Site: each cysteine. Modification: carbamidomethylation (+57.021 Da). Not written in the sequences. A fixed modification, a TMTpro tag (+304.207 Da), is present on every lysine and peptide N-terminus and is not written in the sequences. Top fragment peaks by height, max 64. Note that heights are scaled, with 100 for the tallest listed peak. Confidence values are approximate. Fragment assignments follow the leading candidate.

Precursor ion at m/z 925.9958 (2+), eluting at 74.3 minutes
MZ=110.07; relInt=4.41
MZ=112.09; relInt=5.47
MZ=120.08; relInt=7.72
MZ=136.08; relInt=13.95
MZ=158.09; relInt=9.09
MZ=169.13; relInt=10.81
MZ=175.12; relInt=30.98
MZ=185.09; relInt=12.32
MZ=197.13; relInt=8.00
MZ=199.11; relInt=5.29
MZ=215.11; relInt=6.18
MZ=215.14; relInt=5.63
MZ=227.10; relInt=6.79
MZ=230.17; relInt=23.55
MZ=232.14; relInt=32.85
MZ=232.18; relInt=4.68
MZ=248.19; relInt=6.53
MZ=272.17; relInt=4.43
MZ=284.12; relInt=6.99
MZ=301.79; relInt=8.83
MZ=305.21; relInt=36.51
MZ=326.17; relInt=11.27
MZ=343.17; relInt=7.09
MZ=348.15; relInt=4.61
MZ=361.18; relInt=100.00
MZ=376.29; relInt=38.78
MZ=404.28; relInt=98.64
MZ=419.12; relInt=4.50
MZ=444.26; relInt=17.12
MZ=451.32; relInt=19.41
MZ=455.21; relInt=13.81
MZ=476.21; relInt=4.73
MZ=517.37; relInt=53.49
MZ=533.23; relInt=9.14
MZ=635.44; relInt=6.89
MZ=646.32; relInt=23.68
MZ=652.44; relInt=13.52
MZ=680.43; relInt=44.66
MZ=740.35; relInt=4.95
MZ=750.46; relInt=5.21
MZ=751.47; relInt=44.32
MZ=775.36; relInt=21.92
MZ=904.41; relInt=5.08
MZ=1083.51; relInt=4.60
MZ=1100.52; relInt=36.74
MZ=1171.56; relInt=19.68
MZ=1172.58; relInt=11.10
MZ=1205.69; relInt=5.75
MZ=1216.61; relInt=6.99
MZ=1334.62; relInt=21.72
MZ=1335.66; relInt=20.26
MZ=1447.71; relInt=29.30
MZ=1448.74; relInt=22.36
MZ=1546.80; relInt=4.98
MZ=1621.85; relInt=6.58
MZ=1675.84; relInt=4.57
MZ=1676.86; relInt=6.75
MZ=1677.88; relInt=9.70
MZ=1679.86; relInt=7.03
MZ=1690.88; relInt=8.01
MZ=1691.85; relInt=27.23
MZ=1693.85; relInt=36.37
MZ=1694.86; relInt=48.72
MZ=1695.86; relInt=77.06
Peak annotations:
imm. R-NH3: 112.09
imm. Y: 136.08
y1-NH3: 158.09
int. PV-CO: 169.13
y1: 175.12
int. PV: 197.13
y2-NH3: 215.11
y2: 232.14
tag ion: 305.21
int. PVE: 326.17
y3-H2O: 343.17
y3: 361.18
a1: 376.29
b1: 404.28
int. PVEE: 455.21
y4: 476.21
b2: 517.37
y5: 533.23
y6: 646.32
a3: 652.44
b3: 680.43
b4: 751.47
y7: 775.36
y8: 904.41
y10: 1100.52
y11: 1171.56
y12: 1334.62
y13: 1447.71
b13: 1676.86
b13 isotope: 1677.88
Top candidate: VLYAPVEEIGDEGR
How sure: 99%
Other possibilities: -
Modifications: only the fixed ones | Chemical formula: C76[13C]7H132N18[15N]2O27 | Theoretical neutral mass: 1849.9746 Da | Mass error: +1.3 ppm | Precursor neutral mass: 1849.977 Da | Residues the ladder does not order: P5-V6

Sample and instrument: Sampled organism(s): Arabidopsis thaliana. Conditions of this sample: material: seedlings; medium: MS solid medium. The protease here was trypsin. Spectra were recorded on Q Exactive HF using HCD fragmentation.